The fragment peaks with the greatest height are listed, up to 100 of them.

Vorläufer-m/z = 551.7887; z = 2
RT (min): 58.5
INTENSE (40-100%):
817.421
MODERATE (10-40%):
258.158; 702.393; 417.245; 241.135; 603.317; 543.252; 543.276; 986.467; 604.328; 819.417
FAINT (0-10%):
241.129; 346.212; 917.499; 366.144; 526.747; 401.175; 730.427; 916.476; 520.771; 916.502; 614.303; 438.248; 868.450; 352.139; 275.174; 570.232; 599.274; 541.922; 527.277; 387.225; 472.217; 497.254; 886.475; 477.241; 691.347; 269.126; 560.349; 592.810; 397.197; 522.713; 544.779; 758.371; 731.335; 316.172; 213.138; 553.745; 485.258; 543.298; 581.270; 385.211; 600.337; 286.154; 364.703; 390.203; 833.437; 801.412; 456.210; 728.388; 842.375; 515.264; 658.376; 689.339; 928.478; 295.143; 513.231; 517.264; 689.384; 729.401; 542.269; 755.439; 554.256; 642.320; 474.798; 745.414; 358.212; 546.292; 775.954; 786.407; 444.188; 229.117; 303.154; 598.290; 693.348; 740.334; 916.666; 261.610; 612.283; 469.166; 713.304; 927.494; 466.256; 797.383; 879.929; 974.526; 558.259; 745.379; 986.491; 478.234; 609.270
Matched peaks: 258.158 -> a2, 275.174 -> y2, 286.154 -> b2, 346.212 -> y3, 401.175 -> b3, 417.245 -> y4, 472.217 -> int DVWA, 543.276 -> precursor-NH3++, 603.317 -> y5, 702.393 -> y6, 817.421 -> y7, 916.476 -> y8
Rank 1: WVDVWAAQK
How sure: 0.99
Modified residues: none
Calculated mass: 1101.5607 Da
From protein: Outer membrane protein, cobalt-zinc-cadmium efflux system (SAMN05444388_11472, A0A1M5UNJ6)
Protein's organism: Flavobacterium johnsoniae
Measured neutral mass: 1101.563 Da

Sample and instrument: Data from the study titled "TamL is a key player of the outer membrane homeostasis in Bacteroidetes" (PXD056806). The sample material stems from Flavobacterium johnsoniae. The sample: medium: CYE medium. Digestion: trypsin. Measurements were performed with timsTOF Pro as the instrument.